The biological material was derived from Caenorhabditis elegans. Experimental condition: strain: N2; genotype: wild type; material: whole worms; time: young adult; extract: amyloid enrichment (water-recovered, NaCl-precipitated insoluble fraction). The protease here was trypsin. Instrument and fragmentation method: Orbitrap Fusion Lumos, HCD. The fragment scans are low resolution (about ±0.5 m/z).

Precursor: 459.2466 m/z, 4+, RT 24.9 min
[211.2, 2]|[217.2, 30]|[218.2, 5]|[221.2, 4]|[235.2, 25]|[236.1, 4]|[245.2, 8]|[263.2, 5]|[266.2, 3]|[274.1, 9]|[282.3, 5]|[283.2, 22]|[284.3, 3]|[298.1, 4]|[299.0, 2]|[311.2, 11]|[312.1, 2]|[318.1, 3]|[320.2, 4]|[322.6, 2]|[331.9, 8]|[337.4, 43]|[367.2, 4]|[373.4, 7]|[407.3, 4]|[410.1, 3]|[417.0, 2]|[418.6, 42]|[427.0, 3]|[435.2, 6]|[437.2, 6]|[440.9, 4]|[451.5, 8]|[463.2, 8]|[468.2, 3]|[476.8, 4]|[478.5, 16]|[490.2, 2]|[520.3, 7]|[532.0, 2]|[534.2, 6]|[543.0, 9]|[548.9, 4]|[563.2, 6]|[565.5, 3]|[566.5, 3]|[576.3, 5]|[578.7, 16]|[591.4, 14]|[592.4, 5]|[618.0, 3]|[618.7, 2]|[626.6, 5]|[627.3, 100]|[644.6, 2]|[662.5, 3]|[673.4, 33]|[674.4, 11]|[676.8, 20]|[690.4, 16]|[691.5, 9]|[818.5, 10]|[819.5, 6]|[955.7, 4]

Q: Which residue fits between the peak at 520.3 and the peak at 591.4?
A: The gap is 71.1, which matches alanine (A), residue mass 71.0.

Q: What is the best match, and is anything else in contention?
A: {"GDFYVPAEHKVAFVVR": 0.99}

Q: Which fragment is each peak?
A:
mz,ion
627.3,y11^2
418.6,y11^3
673.4,y6-NH3
676.8,y12^2
478.5,y8^2
578.7,y10^2
690.4,y6
591.4,y5
674.4,y6-NH3 M+1
818.5,y7
274.1,y2
543.0,y9^2
691.5,y6 M+1
451.5,y12^3
520.3,y4
373.4,y3
819.5,y7 M+1
592.4,y5 M+1
955.7,y8
320.2,b3